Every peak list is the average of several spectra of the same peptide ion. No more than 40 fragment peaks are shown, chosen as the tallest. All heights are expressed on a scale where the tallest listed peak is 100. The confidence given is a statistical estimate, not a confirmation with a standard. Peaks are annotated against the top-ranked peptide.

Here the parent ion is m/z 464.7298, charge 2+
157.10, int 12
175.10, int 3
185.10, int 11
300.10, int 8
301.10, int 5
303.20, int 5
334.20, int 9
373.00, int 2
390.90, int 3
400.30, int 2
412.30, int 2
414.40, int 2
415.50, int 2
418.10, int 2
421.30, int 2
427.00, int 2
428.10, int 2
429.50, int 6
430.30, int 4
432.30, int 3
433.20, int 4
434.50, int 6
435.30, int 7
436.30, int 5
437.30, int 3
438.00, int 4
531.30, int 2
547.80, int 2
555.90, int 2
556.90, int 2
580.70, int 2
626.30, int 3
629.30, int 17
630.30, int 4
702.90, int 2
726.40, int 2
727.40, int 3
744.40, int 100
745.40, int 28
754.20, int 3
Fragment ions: 175.10 (y1 +R), 303.20 (y2 +Q), 629.30 (y4 +YY), 744.40 (y5 +D), 185.10 (b2 +AI), 300.10 (b3 +D), 626.30 (b5 +YY), 157.10 (a2 or y1-H2O), 630.30 (y4+i), 745.40 (y5+i)
Possible sequences:
- AIDYYQR | confident
Mods: none
Elemental formula: C42H61N11O13
Monoisotopic mass: 927.4450 Da
Explained intensity: 66%
Bonds covered: 4 of 6
Protein's organism: Schizosaccharomyces pombe

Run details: Sampled organism(s): Schizosaccharomyces pombe. MS/MS fragmentation: CID. Fragments were measured at unit resolution, so match them within 0.5 m/z.